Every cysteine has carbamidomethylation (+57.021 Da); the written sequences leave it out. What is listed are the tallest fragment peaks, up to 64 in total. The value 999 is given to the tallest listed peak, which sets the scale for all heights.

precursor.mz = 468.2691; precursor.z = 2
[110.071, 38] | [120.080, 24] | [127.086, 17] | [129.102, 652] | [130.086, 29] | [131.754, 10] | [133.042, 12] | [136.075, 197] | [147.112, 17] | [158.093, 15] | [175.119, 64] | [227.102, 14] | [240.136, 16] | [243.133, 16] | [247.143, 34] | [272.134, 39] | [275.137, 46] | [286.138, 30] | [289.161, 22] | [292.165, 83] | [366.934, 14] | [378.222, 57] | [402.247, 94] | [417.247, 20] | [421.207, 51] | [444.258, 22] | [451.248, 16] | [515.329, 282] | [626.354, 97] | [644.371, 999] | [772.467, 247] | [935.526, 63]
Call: YKEIINR (0.99)
Chemical formula: C42H70N12O12; Precursor error: +0.0 ppm; Cleavages seen: 6 of 6; Observed mass: 934.524 Da; Residues whose order the peaks leave open: none
Peaks accounted for:
[110.071, 38] <?> | [120.080, 24] <?> | [127.086, 17] <?> | [129.102, 652] <?> | [130.086, 29] <?> | [131.754, 10] <?> | [133.042, 12] <?> | [136.075, 197] <imm. Y> | [147.112, 17] <?> | [158.093, 15] <y1-NH3> | [175.119, 64] <y1> | [227.102, 14] <?> | [240.136, 16] <?> | [243.133, 16] <internal-EI> | [247.143, 34] <?> | [272.134, 39] <y2-NH3> | [275.137, 46] <b2-NH3> | [286.138, 30] <?> | [289.161, 22] <y2> | [292.165, 83] <b2> | [366.934, 14] <?> | [378.222, 57] <y6-NH3^2> | [402.247, 94] <y3> | [417.247, 20] <?> | [421.207, 51] <b3> | [444.258, 22] <?> | [451.248, 16] <?> | [515.329, 282] <y4> | [626.354, 97] <y5-H2O> | [644.371, 999] <y5> | [772.467, 247] <y6> | [935.526, 63] <precursor>

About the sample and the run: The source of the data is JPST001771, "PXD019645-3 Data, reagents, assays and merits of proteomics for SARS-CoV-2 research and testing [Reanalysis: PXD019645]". The sample: material: cells. Digestion of the proteins employed trypsin. The mass spectrometer used for acquisition was Orbitrap Fusion Lumos.